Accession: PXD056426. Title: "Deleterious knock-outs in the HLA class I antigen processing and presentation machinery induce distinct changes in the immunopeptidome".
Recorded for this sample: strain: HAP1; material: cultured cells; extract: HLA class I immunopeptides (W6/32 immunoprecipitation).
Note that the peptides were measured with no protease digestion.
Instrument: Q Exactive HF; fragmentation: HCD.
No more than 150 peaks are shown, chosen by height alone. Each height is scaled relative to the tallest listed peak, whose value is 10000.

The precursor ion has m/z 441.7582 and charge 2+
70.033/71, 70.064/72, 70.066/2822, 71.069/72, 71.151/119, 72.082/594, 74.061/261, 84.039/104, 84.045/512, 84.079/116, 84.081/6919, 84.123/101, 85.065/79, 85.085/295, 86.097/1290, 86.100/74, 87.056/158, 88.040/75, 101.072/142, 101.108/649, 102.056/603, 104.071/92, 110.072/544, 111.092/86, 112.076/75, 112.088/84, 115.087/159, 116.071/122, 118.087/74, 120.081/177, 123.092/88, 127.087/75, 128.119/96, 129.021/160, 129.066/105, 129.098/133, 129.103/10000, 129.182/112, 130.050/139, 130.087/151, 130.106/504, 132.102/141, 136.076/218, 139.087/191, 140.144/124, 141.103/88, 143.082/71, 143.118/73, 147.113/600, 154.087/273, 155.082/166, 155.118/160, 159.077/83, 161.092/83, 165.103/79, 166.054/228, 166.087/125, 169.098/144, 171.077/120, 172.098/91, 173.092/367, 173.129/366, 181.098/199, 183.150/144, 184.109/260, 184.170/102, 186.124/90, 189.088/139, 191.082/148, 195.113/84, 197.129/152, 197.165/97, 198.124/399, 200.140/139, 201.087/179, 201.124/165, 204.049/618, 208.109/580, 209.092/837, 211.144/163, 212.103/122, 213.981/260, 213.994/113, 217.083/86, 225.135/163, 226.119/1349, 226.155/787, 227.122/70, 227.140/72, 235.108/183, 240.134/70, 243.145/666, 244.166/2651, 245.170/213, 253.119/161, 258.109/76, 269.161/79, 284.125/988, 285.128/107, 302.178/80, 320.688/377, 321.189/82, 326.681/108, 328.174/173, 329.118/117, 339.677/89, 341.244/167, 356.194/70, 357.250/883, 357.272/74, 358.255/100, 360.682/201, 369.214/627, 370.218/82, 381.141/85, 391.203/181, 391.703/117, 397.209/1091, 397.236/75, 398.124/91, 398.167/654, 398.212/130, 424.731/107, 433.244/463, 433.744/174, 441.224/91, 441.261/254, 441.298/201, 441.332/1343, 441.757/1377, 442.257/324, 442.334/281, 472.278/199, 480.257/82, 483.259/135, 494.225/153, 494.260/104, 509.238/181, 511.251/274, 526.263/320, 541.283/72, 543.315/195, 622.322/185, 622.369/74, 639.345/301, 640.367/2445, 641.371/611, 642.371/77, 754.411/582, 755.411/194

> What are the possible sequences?
1) KNPADLPK	99%

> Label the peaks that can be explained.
[(147.113, "y1"), (244.166, "y2"), (357.250, "y3"), (472.278, "y4"), (543.315, "y5"), (640.367, "y6"), (320.688, "y6 2+"), (754.411, "y7"), (243.145, "b2"), (526.263, "b5"), (639.345, "b6"), (129.103, "y1-H2O"), (130.087, "y1-NH3"), (226.155, "y2-H2O"), (227.140, "y2-NH3"), (225.135, "b2-H2O"), (226.119, "b2-NH3"), (509.238, "b5-NH3"), (622.322, "b6-NH3"), (101.108, "a1"), (433.244, "parent-NH3 2+"), (441.757, "parent 2+"), (284.125, "int. PAD"), (397.209, "int. PADL"), (398.167, "int. NPAD"), (494.260, "int. PADLP"), (70.066, "imm P"), (84.081, "imm K-NH3"), (86.097, "imm L/I"), (87.056, "imm N"), (88.040, "imm D"), (71.069, "imm P iso1"), (85.085, "imm K-NH3 iso1"), (227.122, "b2-NH3 iso1"), (245.170, "y2 iso1"), (285.128, "int. PAD iso1"), (321.189, "y6 2+ iso1"), (358.255, "y3 iso1"), (433.744, "parent-NH3 2+ iso1"), (442.257, "parent 2+ iso1"), (641.371, "y6 iso1"), (642.371, "y6 iso2"), (755.411, "y7 iso1")]